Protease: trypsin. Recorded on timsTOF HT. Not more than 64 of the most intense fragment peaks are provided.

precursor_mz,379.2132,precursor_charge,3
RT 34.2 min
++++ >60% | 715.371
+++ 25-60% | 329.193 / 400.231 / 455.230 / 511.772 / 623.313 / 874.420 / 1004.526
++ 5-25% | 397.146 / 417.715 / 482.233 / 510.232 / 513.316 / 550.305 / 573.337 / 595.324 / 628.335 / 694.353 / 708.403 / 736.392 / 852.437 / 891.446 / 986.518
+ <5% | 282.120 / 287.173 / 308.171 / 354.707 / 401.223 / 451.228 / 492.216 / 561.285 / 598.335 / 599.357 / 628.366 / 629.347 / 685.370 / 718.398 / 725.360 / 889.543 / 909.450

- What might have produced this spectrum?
  IIGHSDIAPGR
Estimated confidence: confident, 99%
Runners-up: none

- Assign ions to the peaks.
  282.120 internal GHS; 308.171 internal IGH; 329.193 y3; 397.146 internal GHSD; 400.231 y4; 417.715 y8-H2O++; 455.230 y9++; 511.772 y10++; 513.316 y5; 623.313 b6; 628.335 y6; 708.403 a7; 715.371 y7; 736.392 b7; 852.437 y8; 891.446 y9-H2O; 909.450 y9; 1004.526 y10-H2O

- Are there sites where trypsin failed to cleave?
  No, none.

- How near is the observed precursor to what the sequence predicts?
  The theoretical m/z is 379.2121, which gives an error of +2.8 ppm.

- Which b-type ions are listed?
  b6 and b7.

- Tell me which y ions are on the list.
  y3, y4, y5, y6, y7, y8, y9 and y10.